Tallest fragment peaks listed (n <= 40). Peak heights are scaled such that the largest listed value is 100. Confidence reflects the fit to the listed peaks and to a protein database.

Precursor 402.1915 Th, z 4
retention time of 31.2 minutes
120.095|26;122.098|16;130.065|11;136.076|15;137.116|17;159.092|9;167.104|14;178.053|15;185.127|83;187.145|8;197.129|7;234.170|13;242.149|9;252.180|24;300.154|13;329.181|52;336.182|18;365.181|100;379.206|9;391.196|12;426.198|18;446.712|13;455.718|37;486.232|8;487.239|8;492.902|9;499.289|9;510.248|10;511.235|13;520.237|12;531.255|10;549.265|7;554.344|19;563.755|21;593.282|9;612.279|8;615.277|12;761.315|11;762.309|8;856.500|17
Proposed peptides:
#1 ESR[Label:13C(6)15N(4)]PSEER[Label:13C(6)15N(4)]EWDR[Label:13C(6)15N(4)] (0.99)
Precursor mass error: +2.9 ppm
Cleavages seen: 10 of 11
From protein: Eukaryotic translation initiation factor 3 subunit A (EIF3A, Q14152)
Protein positions: 1194-1205
Observed mass: 1604.737 Da
Ion assignments: 185.127 is y1; 300.154 is y2; 486.232 is y3; 615.277 is y4; 391.196 is y5^2+; 455.718 is y6^2+; 520.237 is y7^2+; 563.755 is y8^2+; 612.279 is y9^2+; 492.902 is y11^3+; 446.712 is y6-18^2+; 511.235 is y7-18^2+; 365.181 is b3-18; 549.265 is b5-18; 487.239 is b8-18^2+; 159.092 is imm W

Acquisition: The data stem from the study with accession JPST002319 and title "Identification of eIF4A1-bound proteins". Sample source (organism): Homo sapiens. The study identifies proteins bound to the translation initiation factor eIF4A1 in HEK293 cells. Lysates from unlabelled naive cells and heavy-labelled cells expressing SBP-tagged eIF4A1 were subjected to streptavidin pulldown and pooled for a single SILAC LC-MS/MS analysis. Sample details: strain: HEK293; material: cells; extract: streptavidin pulldown; silac mix: light naive cells vs heavy SBP-tagged eIF4A1-expressing cells. For digestion, trypsin was used. The mass spectrometer used for acquisition was Q Exactive.